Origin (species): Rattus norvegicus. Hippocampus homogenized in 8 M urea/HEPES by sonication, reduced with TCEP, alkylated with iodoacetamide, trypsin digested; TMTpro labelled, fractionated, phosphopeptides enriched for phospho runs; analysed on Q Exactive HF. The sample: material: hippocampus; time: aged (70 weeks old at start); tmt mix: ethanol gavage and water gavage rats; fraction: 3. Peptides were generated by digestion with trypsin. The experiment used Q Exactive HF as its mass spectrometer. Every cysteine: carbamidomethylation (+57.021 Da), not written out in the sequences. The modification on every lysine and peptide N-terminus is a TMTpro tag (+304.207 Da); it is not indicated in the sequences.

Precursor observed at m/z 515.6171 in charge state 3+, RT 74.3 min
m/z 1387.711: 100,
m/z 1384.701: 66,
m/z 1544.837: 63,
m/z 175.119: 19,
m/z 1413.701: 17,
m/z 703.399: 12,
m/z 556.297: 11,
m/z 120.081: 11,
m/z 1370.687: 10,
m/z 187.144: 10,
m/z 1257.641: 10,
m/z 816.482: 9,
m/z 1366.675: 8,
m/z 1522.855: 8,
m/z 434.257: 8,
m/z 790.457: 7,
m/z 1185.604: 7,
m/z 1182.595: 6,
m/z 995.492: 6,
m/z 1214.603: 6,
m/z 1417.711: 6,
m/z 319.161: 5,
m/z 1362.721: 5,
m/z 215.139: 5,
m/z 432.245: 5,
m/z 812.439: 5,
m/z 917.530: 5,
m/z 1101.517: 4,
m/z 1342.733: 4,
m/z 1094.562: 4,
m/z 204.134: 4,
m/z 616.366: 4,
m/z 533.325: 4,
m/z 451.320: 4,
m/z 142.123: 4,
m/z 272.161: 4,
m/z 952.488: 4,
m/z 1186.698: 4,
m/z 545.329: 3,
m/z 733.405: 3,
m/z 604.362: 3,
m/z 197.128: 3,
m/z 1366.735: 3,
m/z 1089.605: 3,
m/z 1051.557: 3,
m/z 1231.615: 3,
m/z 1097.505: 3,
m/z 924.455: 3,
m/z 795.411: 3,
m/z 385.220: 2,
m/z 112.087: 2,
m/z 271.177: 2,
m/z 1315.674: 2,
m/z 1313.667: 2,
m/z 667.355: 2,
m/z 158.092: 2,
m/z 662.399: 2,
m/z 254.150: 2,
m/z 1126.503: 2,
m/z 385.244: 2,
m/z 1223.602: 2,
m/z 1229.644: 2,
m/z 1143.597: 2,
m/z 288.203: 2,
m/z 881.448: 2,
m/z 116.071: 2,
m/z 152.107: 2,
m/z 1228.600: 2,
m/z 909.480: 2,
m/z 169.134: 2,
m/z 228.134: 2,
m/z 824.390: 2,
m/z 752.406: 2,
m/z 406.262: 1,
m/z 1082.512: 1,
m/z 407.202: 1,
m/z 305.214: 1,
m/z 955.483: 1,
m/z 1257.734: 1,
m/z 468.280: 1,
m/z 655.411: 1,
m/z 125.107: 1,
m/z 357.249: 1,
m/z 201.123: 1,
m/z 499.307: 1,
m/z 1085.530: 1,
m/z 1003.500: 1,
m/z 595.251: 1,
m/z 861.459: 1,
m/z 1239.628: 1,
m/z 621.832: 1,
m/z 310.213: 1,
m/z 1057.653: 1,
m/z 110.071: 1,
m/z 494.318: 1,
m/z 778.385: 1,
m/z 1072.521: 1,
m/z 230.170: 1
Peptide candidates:
1) EVAEQFLNIR with a sodium ion in place of a proton (+21.982 Da); the site is not settled (confidence 0.90)
From protein: Cytochrome b-c1 complex subunit 2, mitochondrial (Uqcrc2, P32551) | Location: 231-240 | Species: Rattus norvegicus | Measured neutral mass: 1543.829 Da
Identified fragments:
1544.837,p
175.119,y1
556.297,y9 2+
120.081,immonium F
1257.641,b8
434.257,b1
790.457,y6
995.492,y8-NH3
1094.562,y9-NH3
533.325,b2
604.362,b3
924.455,y7-NH3
385.220,y3-NH3
112.087,immonium R-NH3
271.177,y2-NH3
158.092,y1-NH3
662.399,y5
1229.644,a8
1143.597,b7
288.203,y2
406.262,a1
305.214,cleaved tag
1239.628,b8-H2O